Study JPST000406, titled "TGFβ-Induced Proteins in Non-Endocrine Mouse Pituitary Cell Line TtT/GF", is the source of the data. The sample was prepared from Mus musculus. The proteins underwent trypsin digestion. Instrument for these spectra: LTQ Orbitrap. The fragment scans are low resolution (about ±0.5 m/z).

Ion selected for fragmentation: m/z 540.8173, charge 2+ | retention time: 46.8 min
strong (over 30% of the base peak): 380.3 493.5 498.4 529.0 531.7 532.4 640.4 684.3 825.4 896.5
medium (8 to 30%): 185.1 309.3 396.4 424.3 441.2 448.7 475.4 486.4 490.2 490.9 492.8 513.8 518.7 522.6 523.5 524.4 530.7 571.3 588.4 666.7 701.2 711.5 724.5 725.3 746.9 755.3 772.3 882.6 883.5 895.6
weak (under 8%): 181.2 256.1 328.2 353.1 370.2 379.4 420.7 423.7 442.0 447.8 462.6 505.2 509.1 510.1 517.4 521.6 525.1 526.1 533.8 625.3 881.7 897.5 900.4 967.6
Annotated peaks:
y(1)	181.2
b(2)	185.1
b(3)	256.1
y(2)	309.3
b(4)-NH3	353.1
b(4)	370.2
y(3)	380.3
b(5)-NH3	424.3
b(5)	441.2
y(8)++	448.7
y(4)	493.5
precursor-H2O++	531.7
b(6)-NH3	571.3
b(6)	588.4
y(5)	640.4
y(6)	711.5
y(7)	825.4
b(9)-H2O	882.6
b(9)-NH3	883.5
y(8)	896.5
y(8) isotope	897.5
b(9)	900.4
y(9)	967.6
Sequences that fit:
1. LAANAFLAQR[Label:13C(6)], probability 99%
Monoisotopic mass: 1079.6183 Da; Error: +1.6 ppm; Explained intensity: 52%; Cleavages seen: 9 of 9; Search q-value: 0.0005; From protein: UDP-glucose 6-dehydrogenase (Ugdh, O70475); Location: 221-230; Protein's organism: Mus musculus; Measured neutral mass: 1079.620 Da; Order not shown by the fragments: none